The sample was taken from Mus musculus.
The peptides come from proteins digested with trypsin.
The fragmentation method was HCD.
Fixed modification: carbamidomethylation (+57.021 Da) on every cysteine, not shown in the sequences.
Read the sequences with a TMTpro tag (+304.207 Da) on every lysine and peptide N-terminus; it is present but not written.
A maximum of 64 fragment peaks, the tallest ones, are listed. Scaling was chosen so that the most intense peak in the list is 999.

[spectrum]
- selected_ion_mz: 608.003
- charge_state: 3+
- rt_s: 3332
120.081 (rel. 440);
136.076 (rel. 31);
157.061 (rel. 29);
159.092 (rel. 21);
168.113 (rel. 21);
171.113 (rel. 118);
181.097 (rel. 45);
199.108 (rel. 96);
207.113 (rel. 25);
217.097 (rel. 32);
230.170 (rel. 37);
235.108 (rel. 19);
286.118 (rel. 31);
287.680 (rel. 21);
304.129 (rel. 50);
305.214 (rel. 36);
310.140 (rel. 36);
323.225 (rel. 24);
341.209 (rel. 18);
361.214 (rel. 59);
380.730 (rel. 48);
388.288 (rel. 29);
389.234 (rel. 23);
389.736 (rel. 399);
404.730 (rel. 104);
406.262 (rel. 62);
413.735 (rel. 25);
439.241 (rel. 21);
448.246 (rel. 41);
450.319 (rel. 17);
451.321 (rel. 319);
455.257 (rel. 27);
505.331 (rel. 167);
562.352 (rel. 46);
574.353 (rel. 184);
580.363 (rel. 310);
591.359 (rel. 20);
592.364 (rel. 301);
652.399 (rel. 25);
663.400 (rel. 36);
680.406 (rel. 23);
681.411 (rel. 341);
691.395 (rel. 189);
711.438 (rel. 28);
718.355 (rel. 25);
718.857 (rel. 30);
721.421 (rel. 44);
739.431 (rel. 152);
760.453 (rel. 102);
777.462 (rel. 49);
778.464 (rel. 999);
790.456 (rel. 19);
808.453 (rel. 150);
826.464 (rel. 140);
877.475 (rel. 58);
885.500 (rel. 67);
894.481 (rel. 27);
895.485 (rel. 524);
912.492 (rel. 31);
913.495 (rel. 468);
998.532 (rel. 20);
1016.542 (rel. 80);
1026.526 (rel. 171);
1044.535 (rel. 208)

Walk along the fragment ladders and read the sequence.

Precursor: m/z 608.003; charge: 3+; neutral mass: 1820.987 Da.

y series (read from the C-terminus; start 19.018, water plus a proton):
y1 451.321: +432.303 = K(+304.21)
y2 580.363: +129.042 = E
y3 681.411: +101.048 = T
y4 778.464: +97.053 = P
Taking the last y ion from MH+ leaves 1043.53 = a gap that this step does not resolve

Reading from the N-terminal end, the b series starts at a proton (1.007):
b1 406.262: +405.255 = T with the terminal +304.21
b2 505.331: +99.069 = V
b3 592.364: +87.033 = S
b4 739.431: +147.067 = F
b5 826.464: +87.033 = S
b6 913.495: +87.031 = S
b7 1044.535: +131.040 = M

Spectrum assigned to TVSFSSMPTEK (calc. 1820.984 Da).

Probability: 0.99
Marked peaks: 120.081: immonium F, 171.113: internal-PT-CO, 181.097: internal-PT-H2O, 199.108: internal-PT, 207.113: internal-SF-CO, 217.097: internal-SF-H2O, 235.108: internal-SF, 305.214: tag ion, 341.209: y3++, 380.730: y4-H2O++, 389.736: y4++, 406.262: b1, 451.321: y1, 455.257: y5++, 505.331: b2, 562.352: y2-H2O, 574.353: b3-H2O, 580.363: y2, 592.364: b3, 663.400: y3-H2O, 681.411: y3, 711.438: a4, 721.421: b4-H2O, 739.431: b4, 760.453: y4-H2O, 778.464: y4, 808.453: b5-H2O, 826.464: b5, 885.500: a6, 895.485: b6-H2O, 913.495: b6, 1016.542: a7, 1026.526: b7-H2O, 1044.535: b7